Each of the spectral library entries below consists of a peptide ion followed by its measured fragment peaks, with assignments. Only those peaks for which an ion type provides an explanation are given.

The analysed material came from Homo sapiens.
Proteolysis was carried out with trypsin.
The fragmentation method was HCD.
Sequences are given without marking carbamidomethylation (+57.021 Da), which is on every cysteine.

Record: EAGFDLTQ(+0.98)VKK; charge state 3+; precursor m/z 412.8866
120.081	933	imm. F
129.102	357	y_1-H2O
130.086	105	y_1-NH3
147.113	219	y_1
173.092	110	a_2
177.102	999	internal GF-CO
183.076	597	b_2-H2O
187.143	55	internal LT-CO
201.087	37	b_2
201.123	543	internal DL-CO
205.097	259	internal GF
215.139	42	internal LT
228.171	85	internal VK
229.118	135	internal DL
231.097	81	internal TQ(+0.98)
235.107	46	internal FD-CO
257.196	38	y_2-H2O
263.103	119	internal FD
275.207	187	y_2
302.689	117	y_5²⁺
320.124	342	internal GFD
327.185	65	y_8³⁺
330.166	78	internal DLT
350.223	47	y_6-H2O²⁺
359.228	193	y_6²⁺
369.871	38	y_10³⁺
374.276	175	y_3
387.166	56	b_4-H2O
407.736	165	y_7-H2O²⁺
416.741	566	y_7²⁺
459.208	41	internal DLTQ(+0.98)
481.269	44	y_8-H2O²⁺
485.307	80	y_4-H2O
490.275	227	y_8²⁺
502.192	67	b_5-H2O
503.318	279	y_4
509.782	79	y_9-H2O²⁺
518.787	481	y_9²⁺
586.353	44	y_5-H2O
604.366	802	y_5
717.450	256	y_6
814.467	89	y_7-H2O
832.475	448	y_7
Confidence in the match: 99%

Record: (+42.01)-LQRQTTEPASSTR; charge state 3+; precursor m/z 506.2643
141.105	330	internal PA-CO
158.095	31	y_1-NH3
169.100	55	internal PA
175.122	116	y_1
284.661	37	b_4²⁺
300.661	32	y_6-H2O²⁺
309.670	441	y_6²⁺
335.185	64	b_5²⁺
363.204	118	y_3
376.704	126	b_6-H2O²⁺
385.707	57	b_6²⁺
441.229	121	b_7-H2O²⁺
450.237	429	y_4
500.593	29	precursor-NH3³⁺
521.277	422	y_5
617.325	67	y_11²⁺
618.332	999	y_6
729.377	46	y_7-H2O
747.376	63	y_7
753.395	48	b_6-NH3
770.406	61	b_6
899.452	330	b_7
Confidence in the match: 99%

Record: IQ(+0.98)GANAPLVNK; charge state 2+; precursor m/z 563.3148
129.102	68	y_1-H2O
130.086	18	y_1-NH3
147.113	56	y_1
183.149	23	internal PL-CO
186.087	30	internal AN
187.071	20	internal Q(+0.98)G
211.144	47	internal PL
215.139	603	a_2
225.123	43	b_2-H2O
243.109	34	internal GAN
243.133	390	b_2
258.107	21	internal Q(+0.98)GA
261.155	248	y_2
300.155	173	b_3
310.212	53	internal PLV
314.145	51	internal GANA
343.197	50	y_3-NH3
360.223	142	y_3
371.193	26	b_4
424.254	40	internal PLVN
468.208	44	b_5-NH3
473.308	32	y_4
539.247	19	b_6-NH3
553.336	56	y_5-NH3
556.273	23	b_6
570.360	639	y_5
641.397	196	y_6
738.410	47	y_7-NH3
755.439	242	y_7
826.477	78	y_8
866.474	53	y_9-NH3
883.498	999	y_9
1012.541	211	y_10
Confidence in the match: 99%

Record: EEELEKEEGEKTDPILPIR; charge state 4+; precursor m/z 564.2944
175.119	62	y_1
183.150	31	internal PI-CO
193.132	111	y_3²⁺
211.144	19	internal PI
213.087	23	internal DP
231.099	38	a_2
241.082	69	b_2-H2O
249.674	60	y_4²⁺
259.093	40	b_2
288.204	56	y_2
354.743	43	y_6²⁺
367.246	18	y_3-H2O
370.125	63	b_3-H2O
385.257	999	y_3
442.233	39	internal KTDP
483.210	47	b_4-H2O
498.341	432	y_4
542.301	22	y_14³⁺
585.318	26	y_15³⁺
611.428	18	y_5
612.255	28	b_5-H2O
623.012	34	y_16³⁺
623.346	51	y_16³⁺ M+1
666.027	102	y_17³⁺
684.388	31	y_12²⁺
708.478	88	y_6
764.839	253	b_13-H2O²⁺
773.843	45	b_13²⁺
813.363	168	b_14-H2O²⁺
822.370	52	b_14²⁺
869.907	348	b_15-H2O²⁺
878.912	123	b_15²⁺
926.452	20	b_16-H2O²⁺
926.953	26	b_16-H2O²⁺ M+1
998.434	26	b_8-H2O
999.445	28	b_8-H2O M+1
1184.495	30	b_10-H2O
Confidence in the match: 99%